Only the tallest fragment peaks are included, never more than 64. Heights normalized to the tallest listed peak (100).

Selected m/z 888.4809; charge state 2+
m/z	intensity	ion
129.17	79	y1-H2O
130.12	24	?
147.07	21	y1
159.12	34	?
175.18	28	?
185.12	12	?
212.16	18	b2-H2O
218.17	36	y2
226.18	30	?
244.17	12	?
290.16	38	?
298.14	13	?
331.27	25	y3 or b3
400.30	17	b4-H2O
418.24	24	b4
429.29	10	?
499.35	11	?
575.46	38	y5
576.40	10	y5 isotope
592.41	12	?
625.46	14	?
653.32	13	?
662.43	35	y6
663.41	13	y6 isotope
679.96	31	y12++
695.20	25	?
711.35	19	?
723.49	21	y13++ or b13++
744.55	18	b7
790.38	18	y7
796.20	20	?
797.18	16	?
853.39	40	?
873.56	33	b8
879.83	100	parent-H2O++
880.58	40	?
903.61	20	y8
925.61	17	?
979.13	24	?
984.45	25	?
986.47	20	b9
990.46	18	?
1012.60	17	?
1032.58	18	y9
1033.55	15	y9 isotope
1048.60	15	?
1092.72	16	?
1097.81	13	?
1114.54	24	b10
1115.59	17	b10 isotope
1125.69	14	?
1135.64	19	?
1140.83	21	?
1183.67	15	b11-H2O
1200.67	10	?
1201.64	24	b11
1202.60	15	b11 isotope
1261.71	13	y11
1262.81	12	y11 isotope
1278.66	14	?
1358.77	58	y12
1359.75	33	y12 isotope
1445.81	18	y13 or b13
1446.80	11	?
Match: KTTSPTQELQSPFLAK
Chance of being right: 99%
Modifications: none; Chemical formula: C79H130N20O26; Calculated mass: 1774.9465 Da; Error: +0.4 ppm; Explained intensity: 57%; From protein: Zinc finger protein 185 (Zfp185, A2BI37); Residues: 196-211; Measured neutral mass: 1774.947 Da; Order not fixed by the main ion series: K1-S4, T6-Q7, P12-L14

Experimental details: The sample originates from Mus musculus. Recorded for this sample: strain: TX1072 female embryonic stem cell line or derived clone; material: embryonic stem cell nuclear extract; extract: anti-FLAG immunoprecipitation, on-bead digest. Digested with trypsin. The mass spectrometer used was Orbitrap Fusion, with HCD as the fragmentation method. Fragment tolerance: 0.5 m/z.